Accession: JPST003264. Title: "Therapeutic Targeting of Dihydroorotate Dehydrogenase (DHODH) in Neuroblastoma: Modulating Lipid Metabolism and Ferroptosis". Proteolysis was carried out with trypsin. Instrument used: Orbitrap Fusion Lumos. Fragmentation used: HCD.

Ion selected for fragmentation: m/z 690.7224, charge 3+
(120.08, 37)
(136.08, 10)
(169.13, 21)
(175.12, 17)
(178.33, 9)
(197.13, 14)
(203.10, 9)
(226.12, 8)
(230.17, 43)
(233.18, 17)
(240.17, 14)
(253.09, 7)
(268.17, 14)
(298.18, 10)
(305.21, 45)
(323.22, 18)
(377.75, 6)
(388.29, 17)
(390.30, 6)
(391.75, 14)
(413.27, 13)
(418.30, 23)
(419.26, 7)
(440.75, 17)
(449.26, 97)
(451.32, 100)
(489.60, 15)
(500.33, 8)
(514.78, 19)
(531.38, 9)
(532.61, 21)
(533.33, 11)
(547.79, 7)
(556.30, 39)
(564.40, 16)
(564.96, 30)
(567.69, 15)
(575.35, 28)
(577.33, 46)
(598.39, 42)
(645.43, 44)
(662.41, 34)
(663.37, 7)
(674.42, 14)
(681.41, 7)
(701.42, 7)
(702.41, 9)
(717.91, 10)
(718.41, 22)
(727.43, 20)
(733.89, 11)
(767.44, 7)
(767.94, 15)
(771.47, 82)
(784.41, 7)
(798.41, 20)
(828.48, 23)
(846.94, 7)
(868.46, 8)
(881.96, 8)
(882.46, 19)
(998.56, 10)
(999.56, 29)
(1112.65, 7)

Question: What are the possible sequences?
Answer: [+304.2071]-ILNHDMTLTEFK[+304.2071]
Certainty: 0.99
Runners-up: -

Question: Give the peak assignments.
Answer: immonium F 120.08, tag ion 305.21, a1 390.30, b4^2 391.75, b1 418.30, b5-NH3^2 440.75, b5^2 449.26, y1 451.32, b6^2 514.78, b2 531.38, b7-H2O^2 556.30, y2 598.39, b3 645.43, b9-H2O^2 663.37, y3 727.43, y4 828.48